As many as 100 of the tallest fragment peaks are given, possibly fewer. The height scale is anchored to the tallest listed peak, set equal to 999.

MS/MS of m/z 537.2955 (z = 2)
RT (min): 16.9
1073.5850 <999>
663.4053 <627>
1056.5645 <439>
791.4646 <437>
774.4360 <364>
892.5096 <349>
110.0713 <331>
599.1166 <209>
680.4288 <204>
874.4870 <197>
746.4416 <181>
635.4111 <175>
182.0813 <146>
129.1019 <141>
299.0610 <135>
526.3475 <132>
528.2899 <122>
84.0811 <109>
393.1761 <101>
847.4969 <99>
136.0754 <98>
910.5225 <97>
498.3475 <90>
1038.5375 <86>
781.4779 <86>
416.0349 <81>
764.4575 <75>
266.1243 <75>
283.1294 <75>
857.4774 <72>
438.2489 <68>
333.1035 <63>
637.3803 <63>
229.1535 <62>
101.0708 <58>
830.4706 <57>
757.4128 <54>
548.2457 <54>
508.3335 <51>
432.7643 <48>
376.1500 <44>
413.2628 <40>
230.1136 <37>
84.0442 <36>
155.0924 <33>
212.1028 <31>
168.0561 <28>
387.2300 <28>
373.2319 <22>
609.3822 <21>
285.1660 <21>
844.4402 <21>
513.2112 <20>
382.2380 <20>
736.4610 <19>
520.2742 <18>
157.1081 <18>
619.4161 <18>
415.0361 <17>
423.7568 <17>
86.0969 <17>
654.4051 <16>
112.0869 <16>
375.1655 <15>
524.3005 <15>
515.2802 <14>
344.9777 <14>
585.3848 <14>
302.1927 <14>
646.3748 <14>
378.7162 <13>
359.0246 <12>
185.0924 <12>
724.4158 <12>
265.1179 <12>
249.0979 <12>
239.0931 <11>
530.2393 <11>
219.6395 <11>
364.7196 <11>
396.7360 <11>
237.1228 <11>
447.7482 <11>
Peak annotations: 182.0813 (y1+ +Y); 283.1294 (y2+ +T); 548.2457 (y4+ +HQ); 285.1660 (b2+ +RQ); 413.2628 (b3+ +K); 526.3475 (b4+ +I); 663.4053 (b5+ +H); 791.4646 (b6+ +Q); 892.5096 (b7+ +T); 265.1179 (y2-H2O+); 393.1761 (y3-H2O+); 530.2393 (y4-H2O+); 508.3335 (b4-H2O+); 646.3748 (b5-NH3+); 774.4360 (b6-NH3+); 387.2300 (b6-H2O++); 438.2489 (b7-NH3++); 498.3475 (a4+); 635.4111 (a5+); 528.2899 (parent-H2O++); 1073.5850 (parent+); 212.1028 (int QT-H2O); 230.1136 (int QT); 266.1243 (int HQ); 84.0442 (imm. Q-NH3); 84.0811 (imm. K-NH3); 86.0969 (imm. L/I); 101.0708 (imm. Q); 110.0713 (imm. H); 112.0869 (imm. R-NH3); 136.0754 (imm. Y)
Peptide call: RQKIHQTY
Probability: 99%
Mods: none
Molecular formula: C47H76N16O13
Theoretical neutral mass: 1072.5778 Da
Mass error: -1.2 ppm
Matched intensity: 61%
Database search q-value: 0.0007

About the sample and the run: The sample was taken from Homo sapiens. Sample conditions: extract: MHC class I immunoprecipitated peptides. Digestion enzyme: none used. Data were collected on orbitrap.